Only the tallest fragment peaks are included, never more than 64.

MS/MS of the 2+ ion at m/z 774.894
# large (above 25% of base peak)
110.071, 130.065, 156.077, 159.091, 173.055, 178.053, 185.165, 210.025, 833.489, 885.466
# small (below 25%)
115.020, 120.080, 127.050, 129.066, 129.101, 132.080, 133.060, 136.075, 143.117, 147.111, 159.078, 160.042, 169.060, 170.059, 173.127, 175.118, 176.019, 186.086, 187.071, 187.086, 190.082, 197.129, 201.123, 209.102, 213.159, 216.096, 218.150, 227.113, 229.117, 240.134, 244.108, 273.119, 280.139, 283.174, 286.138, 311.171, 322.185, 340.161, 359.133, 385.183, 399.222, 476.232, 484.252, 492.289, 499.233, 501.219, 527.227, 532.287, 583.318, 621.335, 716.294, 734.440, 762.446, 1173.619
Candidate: LVEGILHAPDAGWGN
Match confidence: confident, 99%
Share of listed intensity explained: 49%; Bond coverage: 7 of 14; Protein match: TAR DNA-binding protein 43 (Tardbp, Q921F2); Species: Mus musculus; Order not shown by the fragments: L1-V2, E3-G4, I5-H7, P9-G12
Peak assignments: 159.09: imm(W) | 185.17: a2 | 110.07: imm(H) | 173.06: y2-NH3 | 833.49: b8 | 190.08: y2 | 213.16: b2 | 133.06: y1 | 1173.62: b12 | 244.11: internal GW | 209.10: internal HA | 201.12: internal VE-CO | 527.23: internal PDAGW | 762.45: b7 | 187.07: internal EG | 399.22: b4 | 229.12: internal VE | 359.13: y3-NH3 | 716.29: y7 | 322.19: internal LHA | 286.14: internal VEG | 169.06: internal EG-H2O | 129.07: internal AG

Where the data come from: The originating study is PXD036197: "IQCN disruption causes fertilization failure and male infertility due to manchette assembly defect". Taxonomy: Mus musculus. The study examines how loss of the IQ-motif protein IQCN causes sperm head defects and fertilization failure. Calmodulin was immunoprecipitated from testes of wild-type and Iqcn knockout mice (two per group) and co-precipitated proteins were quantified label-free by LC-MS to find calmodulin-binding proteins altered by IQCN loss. The sample: strain: C57BL/6J; material: testis; time: 8 weeks of age; extract: calmodulin immunoprecipitation eluate. The sample was digested using trypsin. Instrument of acquisition: Q Exactive HF. Note that fragments of known charge are reported as if singly charged.